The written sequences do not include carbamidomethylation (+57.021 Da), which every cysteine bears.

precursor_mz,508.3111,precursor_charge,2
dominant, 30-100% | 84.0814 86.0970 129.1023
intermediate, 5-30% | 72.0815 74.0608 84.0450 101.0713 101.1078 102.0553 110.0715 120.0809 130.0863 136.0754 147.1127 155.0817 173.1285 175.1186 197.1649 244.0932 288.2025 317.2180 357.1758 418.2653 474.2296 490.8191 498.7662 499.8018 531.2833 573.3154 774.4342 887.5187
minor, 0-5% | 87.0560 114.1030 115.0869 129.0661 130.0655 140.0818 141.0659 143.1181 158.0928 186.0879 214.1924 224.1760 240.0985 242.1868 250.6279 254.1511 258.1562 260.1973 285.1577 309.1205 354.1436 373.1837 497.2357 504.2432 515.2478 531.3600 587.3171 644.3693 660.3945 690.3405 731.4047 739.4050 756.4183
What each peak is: 147.1127 is y1, 260.1973 is y2, 317.2180 is y3, 418.2653 is y4, 660.3945 is y6, 774.4342 is y7, 887.5187 is y8, 242.1868 is b2, 756.4183 is b7, 129.1023 is y1-H2O, 130.0863 is y1-NH3, 224.1760 is b2-H2O, 739.4050 is b7-NH3, 101.1078 is a1, 214.1924 is a2, 499.8018 is parent-NH3++, 357.1758 is internal-INE, 74.0608 is imm(T), 84.0450 is imm(E-H2O), 84.0814 is imm(K-NH3), 86.0970 is imm(L/I), 87.0560 is imm(N), 102.0553 is imm(E)
Sequence: KINELTGIK
P(correct): 0.99
Alternative assignments: nothing close
PTMs: none; Calculated monoisotopic mass: 1014.6073 Da; Mass error: +0.3 ppm; Bond coverage: 7 of 8; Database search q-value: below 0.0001; Protein match: 26S proteasome regulatory subunit 7 (PSMC2, P35998); Organism: Homo sapiens; Measured neutral mass: 1014.608 Da

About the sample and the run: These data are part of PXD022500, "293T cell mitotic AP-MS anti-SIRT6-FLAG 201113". Source organism: Homo sapiens. The study asks how SIRT6 and the anaphase-promoting complex (APC/C) regulate each other during mitosis. HEK293T cells stably expressing FLAG-tagged SIRT6 or an empty vector were arrested in mitosis with paclitaxel, and anti-FLAG immunoprecipitates were analysed by affinity purification mass spectrometry to find SIRT6 interaction partners. The sample: strain: HEK293T; material: cells; treatment: paclitaxel (mitotic arrest); time: mitosis; medium: DMEM with 10% fetal bovine serum; extract: anti-FLAG immunoprecipitation, in-gel digest. Digestion protease: trypsin. Fragmentation: HCD; instrument: Q Exactive HF.